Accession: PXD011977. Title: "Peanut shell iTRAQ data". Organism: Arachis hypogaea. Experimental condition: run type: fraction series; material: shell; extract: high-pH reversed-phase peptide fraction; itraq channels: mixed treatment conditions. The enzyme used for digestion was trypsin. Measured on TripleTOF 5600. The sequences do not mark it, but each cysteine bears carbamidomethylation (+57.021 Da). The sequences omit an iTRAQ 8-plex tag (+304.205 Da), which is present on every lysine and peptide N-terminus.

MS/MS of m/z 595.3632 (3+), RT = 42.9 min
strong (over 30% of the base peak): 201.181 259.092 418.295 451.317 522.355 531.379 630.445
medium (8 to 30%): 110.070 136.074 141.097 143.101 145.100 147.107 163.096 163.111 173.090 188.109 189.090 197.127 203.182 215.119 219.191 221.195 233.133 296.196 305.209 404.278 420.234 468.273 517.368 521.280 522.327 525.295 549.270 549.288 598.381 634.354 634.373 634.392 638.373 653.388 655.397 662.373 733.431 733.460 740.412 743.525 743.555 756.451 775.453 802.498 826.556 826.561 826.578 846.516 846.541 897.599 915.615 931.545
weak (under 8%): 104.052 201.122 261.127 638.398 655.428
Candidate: LLVLTAESMAK (confidence 99%)
Molecular formula: C66[13C]14H142N18[15N]2O22S | Monoisotopic mass: 1783.0739 Da | Precursor mass error: -3.4 ppm | Share of listed intensity explained: 40% | Bond coverage: 8 of 10 | Order taken from the database: T5-A6, E7-S8
Fragment ions: 104.052 imm. M | 305.209 tag ion | 418.295 b1 | 451.317 y1 | 521.280 y7++ | 522.355 y2 | 531.379 b2 | 630.445 b3 | 653.388 y3 | 743.525 b4 | 897.599 b6-H2O | 915.615 b6